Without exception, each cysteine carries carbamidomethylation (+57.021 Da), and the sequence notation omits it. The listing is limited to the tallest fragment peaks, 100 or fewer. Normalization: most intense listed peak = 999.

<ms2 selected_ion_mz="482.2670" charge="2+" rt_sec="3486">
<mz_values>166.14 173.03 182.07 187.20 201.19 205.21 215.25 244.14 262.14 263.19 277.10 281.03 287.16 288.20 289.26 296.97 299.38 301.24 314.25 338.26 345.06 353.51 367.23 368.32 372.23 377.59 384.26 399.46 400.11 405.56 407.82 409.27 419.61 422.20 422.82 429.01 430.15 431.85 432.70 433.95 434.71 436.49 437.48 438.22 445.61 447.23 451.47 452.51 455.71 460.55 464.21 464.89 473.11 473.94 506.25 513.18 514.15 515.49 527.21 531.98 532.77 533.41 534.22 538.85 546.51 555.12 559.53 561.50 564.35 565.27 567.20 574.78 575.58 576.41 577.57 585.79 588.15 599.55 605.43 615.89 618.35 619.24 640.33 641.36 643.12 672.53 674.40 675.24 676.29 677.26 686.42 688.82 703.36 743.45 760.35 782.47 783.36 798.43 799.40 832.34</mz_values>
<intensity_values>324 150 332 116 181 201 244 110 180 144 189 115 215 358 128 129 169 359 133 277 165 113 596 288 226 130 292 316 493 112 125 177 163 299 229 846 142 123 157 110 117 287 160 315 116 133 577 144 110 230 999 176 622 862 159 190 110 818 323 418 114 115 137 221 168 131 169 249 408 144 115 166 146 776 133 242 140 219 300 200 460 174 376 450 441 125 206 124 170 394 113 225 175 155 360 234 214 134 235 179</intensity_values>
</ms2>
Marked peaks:
173.03 b2
182.07 y1
287.16 b3
338.26 y2
400.11 b4
451.47 y3
452.51 y3 M+1
473.11 prec-H2O++
513.18 b5
564.35 y4
565.27 y4 M+1
677.26 y5
782.47 b7
Suggested sequence: DGNLIIRY
Estimated probability: 90%
PTMs: none
Elemental formula: C43H70N12O13
Calculated monoisotopic mass: 962.5185 Da
Error: +1.0 ppm
Intensity explained: 17%
Bonds covered: 6 of 7
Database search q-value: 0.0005
Protein: Inter-alpha-trypsin inhibitor heavy chain H4 (ITIH4, Q14624)
Residues: 234-241
Species: Homo sapiens
Neutral mass: 962.519 Da

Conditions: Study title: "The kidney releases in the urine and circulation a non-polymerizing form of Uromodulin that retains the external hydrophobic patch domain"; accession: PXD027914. Taxon: Homo sapiens. The sample: method: Orbitrap Fusion Lumos, chymotrypsin digest, CID. Proteolytic enzyme: chymotrypsin. The fragmentation method was CID. The fragment scans are low resolution (about ±0.5 m/z).